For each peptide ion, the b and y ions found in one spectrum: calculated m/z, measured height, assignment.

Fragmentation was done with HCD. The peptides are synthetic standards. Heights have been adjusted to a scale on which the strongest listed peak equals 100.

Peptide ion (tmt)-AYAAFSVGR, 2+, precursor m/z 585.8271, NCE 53
175.119;70 <y1>
232.140;21 <y2>
301.207;84 <b1>
331.209;10 <y3>
418.241;9 <y4>
464.271;80 <b2>
535.308;100 <b3>
565.309;4 <y5>
606.345;62 <b4>
636.346;2 <y6>
707.383;3 <y7>
753.413;7 <b5>
840.445;2 <b6>
870.447;2 <y8>

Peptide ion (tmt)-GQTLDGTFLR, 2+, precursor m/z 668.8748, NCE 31
175.119;30 <y1>
287.192;6 <b1>
288.203;3 <y2>
415.250;8 <b2>
435.271;3 <y3>
516.298;9 <b3>
593.341;100 <y5>
629.382;9 <b4>
708.367;5 <y6>
744.409;84 <b5>
801.430;5 <b6>
821.452;4 <y7>
902.478;16 <b7>
922.499;6 <y8>
1049.547;17 <b8>
1050.558;5 <y9>
1162.631;15 <b9>

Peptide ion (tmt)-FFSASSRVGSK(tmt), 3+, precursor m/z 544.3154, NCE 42
376.276;47 <y1>
377.239;40 <b1>
388.253;3 <y5(2+)>
431.769;6 <y6(2+)>
463.308;22 <y2>
475.285;5 <y7(2+)>
506.774;18 <b7(2+)>
510.804;6 <y8(2+)>
520.329;100 <y3>
524.307;26 <b2>
554.320;10 <y9(2+)>
584.819;3 <b9(2+)>
611.339;36 <b3>
619.398;49 <y4>
627.854;33 <y10(2+)>
682.376;31 <b4>
769.408;22 <b5>
856.440;7 <b6>
1020.600;2 <y8>
1107.632;3 <y9>
1254.700;2 <y10>

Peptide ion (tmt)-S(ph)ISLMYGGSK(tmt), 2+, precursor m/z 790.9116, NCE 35
376.276;56 <y1>
397.169;48 <b1>
463.308;24 <y2>
510.253;2 <b2>
520.329;35 <y3>
577.351;100 <y4>
597.285;3 <b3>
710.369;6 <b4>
740.414;92 <y5>
841.409;8 <b5>
871.455;59 <y6>
984.539;25 <y7>
1004.473;2 <b6>
1071.571;38 <y8>
1184.655;17 <y9>